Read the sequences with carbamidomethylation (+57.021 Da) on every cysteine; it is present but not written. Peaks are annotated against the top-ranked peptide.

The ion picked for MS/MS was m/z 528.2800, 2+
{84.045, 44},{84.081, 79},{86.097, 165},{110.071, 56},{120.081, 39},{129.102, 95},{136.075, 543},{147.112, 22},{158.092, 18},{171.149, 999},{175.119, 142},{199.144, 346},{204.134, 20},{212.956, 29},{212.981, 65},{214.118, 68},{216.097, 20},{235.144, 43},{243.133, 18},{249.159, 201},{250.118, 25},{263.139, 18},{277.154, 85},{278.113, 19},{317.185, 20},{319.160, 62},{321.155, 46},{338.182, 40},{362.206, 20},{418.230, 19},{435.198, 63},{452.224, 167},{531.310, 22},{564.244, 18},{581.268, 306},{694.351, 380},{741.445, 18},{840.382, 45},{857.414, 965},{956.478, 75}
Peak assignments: y1 +R = 175.119, y2 +Y = 338.182, y3 +N = 452.224, y4 +E = 581.268, y5 +L = 694.351, y6 +Y = 857.414, y7 +V = 956.478, b2 +VV = 199.144, b3 +Y = 362.206, y1-NH3 = 158.092, y2-NH3 = 321.155, y3-NH3 = 435.198, y4-NH3 = 564.244, y6-NH3 = 840.382, a2 = 171.149, internal VY-CO = 235.144, internal LE = 243.133, internal YL-CO = 249.159, internal NY-CO = 250.118, internal VY = 263.139, internal YL = 277.154, internal NY = 278.113, Imm-E-H2O = 84.045, Imm-L/I = 86.097, Imm-Y = 136.075
Proposed peptides:
1) VVYLENYR | near certain
Mods: none
Mass error: +0.7 ppm
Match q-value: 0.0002
Residues whose order the peaks leave open: none

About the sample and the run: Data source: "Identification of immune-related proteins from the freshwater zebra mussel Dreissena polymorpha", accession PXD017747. Sample species: Dreissena polymorpha. Protein cleavage by trypsin. The measurements were made on Q Exactive HF.